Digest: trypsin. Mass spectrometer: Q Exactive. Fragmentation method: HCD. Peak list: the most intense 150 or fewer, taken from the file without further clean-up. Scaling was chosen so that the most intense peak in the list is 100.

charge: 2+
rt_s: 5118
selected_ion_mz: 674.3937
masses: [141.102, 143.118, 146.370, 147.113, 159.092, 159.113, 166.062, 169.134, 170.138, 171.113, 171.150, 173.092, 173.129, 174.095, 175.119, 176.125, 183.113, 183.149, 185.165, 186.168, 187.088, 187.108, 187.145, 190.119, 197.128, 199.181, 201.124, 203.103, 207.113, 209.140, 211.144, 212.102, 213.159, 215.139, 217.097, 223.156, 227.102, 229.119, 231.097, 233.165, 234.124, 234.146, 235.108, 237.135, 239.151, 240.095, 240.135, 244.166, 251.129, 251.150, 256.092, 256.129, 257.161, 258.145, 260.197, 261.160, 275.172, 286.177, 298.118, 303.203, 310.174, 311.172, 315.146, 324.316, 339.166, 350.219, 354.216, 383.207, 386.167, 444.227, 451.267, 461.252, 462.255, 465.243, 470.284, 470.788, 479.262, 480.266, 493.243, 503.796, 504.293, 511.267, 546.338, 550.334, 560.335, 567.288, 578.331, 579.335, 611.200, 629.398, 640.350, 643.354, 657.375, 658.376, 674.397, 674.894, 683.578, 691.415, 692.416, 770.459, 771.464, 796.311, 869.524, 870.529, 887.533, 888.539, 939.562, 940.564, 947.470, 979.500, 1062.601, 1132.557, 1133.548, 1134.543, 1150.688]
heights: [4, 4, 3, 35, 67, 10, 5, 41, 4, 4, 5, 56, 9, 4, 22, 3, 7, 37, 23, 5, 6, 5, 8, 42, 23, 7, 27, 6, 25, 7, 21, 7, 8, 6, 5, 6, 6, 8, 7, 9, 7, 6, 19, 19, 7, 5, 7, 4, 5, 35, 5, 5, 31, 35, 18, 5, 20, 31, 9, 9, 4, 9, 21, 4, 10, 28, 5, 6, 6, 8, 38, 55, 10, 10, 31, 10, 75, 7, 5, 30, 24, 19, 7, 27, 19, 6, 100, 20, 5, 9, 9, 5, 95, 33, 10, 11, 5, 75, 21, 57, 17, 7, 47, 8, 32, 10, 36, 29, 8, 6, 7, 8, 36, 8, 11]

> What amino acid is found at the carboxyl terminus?
Lysine, K.

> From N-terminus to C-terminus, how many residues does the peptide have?
Residues: 11.

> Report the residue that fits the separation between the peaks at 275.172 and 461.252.
Measured gap 186.080 versus residue mass 186.079: a match to tryptophan (W).

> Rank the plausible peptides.
LDLHVIPVWQK
Assignment confidence: 99%

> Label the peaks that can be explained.
147.113,y1
159.092,imm W
169.134,int. PV-CO
170.138,int. PV-CO isotope
183.149,int. IP-CO
185.165,int. VI-CO
186.168,int. VI-CO isotope
197.128,int. PV
201.124,a2
209.140,int. HV-CO
211.144,int. IP
213.159,int. VI
223.156,int. LH-CO
229.119,b2
237.135,int. HV
251.150,int. LH
257.161,y2-H2O
258.145,y2-NH3
275.172,y2
315.146,int. WQ
350.219,int. LHV
383.207,int. PVW
444.227,y3-NH3
451.267,a4
461.252,y3
462.255,y3 isotope
465.243,int. DLHV
479.262,b4
480.266,b4 isotope
503.796,y8++
504.293,y8++ isotope
511.267,int. PVWQ
550.334,a5
560.335,y9++
578.331,b5
579.335,b5 isotope
640.350,y5-NH3
657.375,y5
658.376,y5 isotope
674.397,prec++
674.894,prec++ isotope
691.415,b6
692.416,b6 isotope
770.459,y6
771.464,y6 isotope
869.524,y7
870.529,y7 isotope
887.533,b8
888.539,b8 isotope